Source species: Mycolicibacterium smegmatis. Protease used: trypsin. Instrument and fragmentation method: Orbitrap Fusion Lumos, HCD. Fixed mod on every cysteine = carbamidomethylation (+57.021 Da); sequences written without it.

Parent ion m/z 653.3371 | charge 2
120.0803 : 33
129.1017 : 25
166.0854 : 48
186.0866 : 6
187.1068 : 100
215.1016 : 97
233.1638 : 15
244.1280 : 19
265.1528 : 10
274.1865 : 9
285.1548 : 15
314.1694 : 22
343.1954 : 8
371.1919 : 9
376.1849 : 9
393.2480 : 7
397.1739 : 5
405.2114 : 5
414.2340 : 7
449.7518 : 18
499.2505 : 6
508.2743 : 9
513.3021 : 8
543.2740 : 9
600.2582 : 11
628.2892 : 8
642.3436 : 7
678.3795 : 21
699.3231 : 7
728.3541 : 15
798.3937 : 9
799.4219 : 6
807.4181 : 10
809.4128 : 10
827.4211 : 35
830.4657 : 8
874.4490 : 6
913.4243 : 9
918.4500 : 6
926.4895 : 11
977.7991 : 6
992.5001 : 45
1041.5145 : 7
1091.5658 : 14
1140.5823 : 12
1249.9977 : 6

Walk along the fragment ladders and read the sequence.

The neutral mass of the precursor (m/z 653.3371, 2+) is 1304.660 Da.

y series, C-terminal end first, starting from the mass of water plus a proton (19.018):
y1 166.0854: +147.0676 = F
y2 265.1528: +99.0674 = V
y3 393.2480: +128.0952 = K
y4 508.2743: +115.0263 = D
y6 678.3795: +170.1052 = perhaps A + V, or G + L/I (order unknown)
y7 807.4181: +129.0386 = E
y9 992.5001: +185.0820 = perhaps A + N, or G + Q (order unknown)
y10 1091.5658: +99.0657 = V
The gap from the last y ion to the whole peptide (MH+) is 214.10, which corresponds to perhaps D + V (order unknown)

b ladder from the N-terminus, baseline proton = 1.007:
b2 215.1016: +214.0943 = perhaps D + V (order unknown)
b3 314.1694: +99.0678 = V
b4 371.1919: +57.0225 = G
b5 499.2505: +128.0586 = Q
b6 628.2892: +129.0387 = E
b8 798.3937: +170.1045 = perhaps A + V, or G + L/I (order unknown)
b9 913.4243: +115.0306 = D
b10 1041.5145: +128.0902 = K
b11 1140.5823: +99.0678 = V
From the last b ion up to MH+ less water: 147.07 = F

Partial sequence: (214.0943 Da)VGQE(170.1045 Da)DKVF.

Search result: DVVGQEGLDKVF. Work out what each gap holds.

214.0943 = DV (calculated 214.095)
170.1045 = GL (calculated 170.106)
Peptide mass: 1304.661 Da (calculated).

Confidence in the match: high, 99%
Peak assignments: 120.0803 F immonium, 166.0854 y1, 186.0866 internal GQ, 187.1068 a2, 215.1016 b2, 244.1280 internal DK, 265.1528 y2, 285.1548 internal VGQ, 314.1694 b3, 343.1954 a4, 371.1919 b4, 393.2480 y3, 414.2340 internal GLDK, 499.2505 b5, 508.2743 y4, 628.2892 b6, 678.3795 y6, 798.3937 b8, 807.4181 y7, 913.4243 b9, 918.4500 y8-NH3, 992.5001 y9, 1041.5145 b10, 1091.5658 y10, 1140.5823 b11